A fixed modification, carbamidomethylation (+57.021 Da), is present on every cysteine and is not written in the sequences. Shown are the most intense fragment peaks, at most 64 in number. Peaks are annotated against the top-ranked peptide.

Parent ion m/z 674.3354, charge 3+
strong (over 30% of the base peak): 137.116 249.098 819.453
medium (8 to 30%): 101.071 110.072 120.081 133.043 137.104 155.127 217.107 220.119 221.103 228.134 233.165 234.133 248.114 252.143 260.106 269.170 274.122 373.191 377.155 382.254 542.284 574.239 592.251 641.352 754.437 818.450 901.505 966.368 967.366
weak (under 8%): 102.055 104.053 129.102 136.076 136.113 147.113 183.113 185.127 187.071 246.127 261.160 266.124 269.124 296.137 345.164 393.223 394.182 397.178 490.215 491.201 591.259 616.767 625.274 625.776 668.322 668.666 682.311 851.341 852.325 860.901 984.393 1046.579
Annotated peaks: {"y1 +K[+8.0142]": 155.127, "y2 +N": 269.170, "y3 +L": 382.254, "y4 +C": 542.284, "y5 +V": 641.352, "y6 +I": 754.437, "y7 +F": 901.505, "b2 +QH": 266.124, "b3 +Q": 394.182, "y1-H2O": 137.116, "y2-NH3": 252.143, "b2-H2O": 248.114, "b2-NH3": 249.098, "b3-NH3": 377.155, "b4-H2O": 490.215, "b4-NH3": 491.201, "b5-H2O": 591.259, "b5-NH3": 592.251, "b5-H2O++": 296.137, "b7-H2O": 851.341, "b7-NH3": 852.325, "b8-H2O": 966.368, "b8-NH3": 967.366, "b10-H2O++": 625.274, "b10-NH3++": 625.776, "b11-NH3++": 682.311, "a1": 101.071, "int(LN)": 228.134, "int(FI-CO)": 233.165, "int(CL-CO)": 246.127, "int(VC)": 260.106, "int(FI)": 261.160, "int(CL)": 274.122, "int(IVC)": 373.191, "E immonium": 102.055, "M immonium": 104.053, "H immonium": 110.072, "F immonium": 120.081, "C(cam) immonium": 133.043}
Peptide: QHQNTMEDK[+8.0142]FIVCLNK[+8.0142] (confidence 0.99)
PTMs: a heavy SILAC label on K9 and a heavy SILAC label on K16
Calculated monoisotopic mass: 2019.9841 Da
Error: +0.1 ppm
Intensity explained: 70%
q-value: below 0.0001
Source protein: DNA-dependent protein kinase catalytic subunit (PRKDC, P78527)
Residues: 2351-2366
Taxon: Homo sapiens
Neutral mass: 2019.984 Da
Order not fixed by the main ion series: Q1-H2, N4-K9

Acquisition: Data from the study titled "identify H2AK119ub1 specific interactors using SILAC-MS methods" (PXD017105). Species sampled: Homo sapiens. Recorded for this sample: strain: HEK293T; material: nuclear extract pull-down; extract: mononucleosome pull-down, in-gel digest; bait: H2AK119ub1 mononucleosome and unmodified H2A mononucleosome mixed. Proteins were digested with trypsin. Which instrument and fragmentation? Q Exactive and HCD.